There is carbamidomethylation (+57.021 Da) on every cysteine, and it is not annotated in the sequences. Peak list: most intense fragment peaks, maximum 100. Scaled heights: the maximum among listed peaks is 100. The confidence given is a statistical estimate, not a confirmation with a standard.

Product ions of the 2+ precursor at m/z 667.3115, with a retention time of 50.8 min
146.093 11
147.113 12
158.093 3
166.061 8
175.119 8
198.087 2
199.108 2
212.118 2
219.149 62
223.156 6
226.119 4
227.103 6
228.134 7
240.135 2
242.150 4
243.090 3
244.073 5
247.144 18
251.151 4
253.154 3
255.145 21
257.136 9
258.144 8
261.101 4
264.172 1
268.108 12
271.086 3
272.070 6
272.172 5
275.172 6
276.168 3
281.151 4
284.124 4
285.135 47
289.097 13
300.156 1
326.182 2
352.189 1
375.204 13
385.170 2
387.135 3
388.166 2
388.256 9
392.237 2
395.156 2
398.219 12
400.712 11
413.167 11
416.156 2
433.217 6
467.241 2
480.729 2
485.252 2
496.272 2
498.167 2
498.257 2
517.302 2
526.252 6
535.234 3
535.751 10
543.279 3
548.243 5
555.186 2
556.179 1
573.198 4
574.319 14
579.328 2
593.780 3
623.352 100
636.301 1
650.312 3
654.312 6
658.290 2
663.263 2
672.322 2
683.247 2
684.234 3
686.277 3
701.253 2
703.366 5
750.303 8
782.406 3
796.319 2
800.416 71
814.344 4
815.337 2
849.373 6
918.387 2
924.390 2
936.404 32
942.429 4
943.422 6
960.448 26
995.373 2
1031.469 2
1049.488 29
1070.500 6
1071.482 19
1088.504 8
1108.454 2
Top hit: FHISVSDDNSGR (99%)
Chemical formula: C55H84N18O21
Calculated monoisotopic mass: 1332.6058 Da
Precursor error: +2.0 ppm
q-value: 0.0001
Observed mass: 1332.608 Da
Ions assigned:
175.119  y1
433.217  y4
548.243  y5
750.303  y7
849.373  y8
936.404  y9
1049.488  y10
593.780  y11(2+)
285.135  b2
398.219  b3
485.252  b4
158.093  y1-NH3
918.387  y9-H2O
1031.469  y10-H2O
467.241  b4-H2O

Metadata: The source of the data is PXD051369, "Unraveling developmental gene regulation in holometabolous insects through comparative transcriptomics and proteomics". Material from Bombyx mori was analysed. Sample details: material: whole animal; time: egg, freshly laid (white); stage: egg. Protease: trypsin. Instrument = Orbitrap Exploris 480; fragmentation = HCD.